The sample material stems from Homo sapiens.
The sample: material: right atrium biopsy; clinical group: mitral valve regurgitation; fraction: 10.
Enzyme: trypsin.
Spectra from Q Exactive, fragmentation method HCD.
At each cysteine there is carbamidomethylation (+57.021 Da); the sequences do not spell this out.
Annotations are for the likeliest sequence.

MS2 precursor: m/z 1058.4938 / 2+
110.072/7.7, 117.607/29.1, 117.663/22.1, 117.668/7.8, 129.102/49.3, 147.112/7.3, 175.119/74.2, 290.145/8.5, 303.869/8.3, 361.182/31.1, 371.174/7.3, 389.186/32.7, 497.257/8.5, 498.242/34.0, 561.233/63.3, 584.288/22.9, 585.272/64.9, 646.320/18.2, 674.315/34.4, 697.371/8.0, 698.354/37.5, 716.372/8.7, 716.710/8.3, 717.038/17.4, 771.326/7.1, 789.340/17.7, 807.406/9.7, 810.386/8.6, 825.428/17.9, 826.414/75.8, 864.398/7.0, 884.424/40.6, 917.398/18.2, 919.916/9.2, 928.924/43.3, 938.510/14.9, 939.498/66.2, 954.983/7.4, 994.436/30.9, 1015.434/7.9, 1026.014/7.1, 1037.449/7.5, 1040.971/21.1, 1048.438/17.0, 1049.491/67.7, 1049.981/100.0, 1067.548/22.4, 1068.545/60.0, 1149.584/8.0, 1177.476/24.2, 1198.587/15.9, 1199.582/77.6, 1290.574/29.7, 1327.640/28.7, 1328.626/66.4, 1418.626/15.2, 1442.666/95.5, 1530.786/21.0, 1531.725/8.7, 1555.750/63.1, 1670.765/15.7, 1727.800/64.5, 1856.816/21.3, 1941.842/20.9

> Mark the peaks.
y_1 175.119; y_2 290.145; y_3 361.182; y_4 498.242; y_5 585.272; y_6 698.354; y_7 826.414; y_8 939.498; y_9 1068.545; y_10 1199.582; y_11 1328.626; y_12 1442.666; y_13 1555.750; y_14 1670.765; y_15 1727.800; y_15²⁺ 864.398; y_16 1856.816; y_16²⁺ 928.924; y_17²⁺ 994.436; b_3 389.186; b_5 561.233; b_6 674.315; b_8 917.398; b_9 1048.438; b_10 1177.476; b_11 1290.574; b_12 1418.626; b_13 1531.725; b_17 1941.842; y_16-H2O²⁺ 919.916; b_3-H2O 371.174; b_7-NH3 771.326; a_6 646.320; p-H2O²⁺ 1049.491; p-NH3²⁺ 1049.981; H immonium 110.072

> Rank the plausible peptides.
KMEGDLNEMEIQLSHAN[Deamidated]R
How sure: very high, 99%
Alternatives: n/a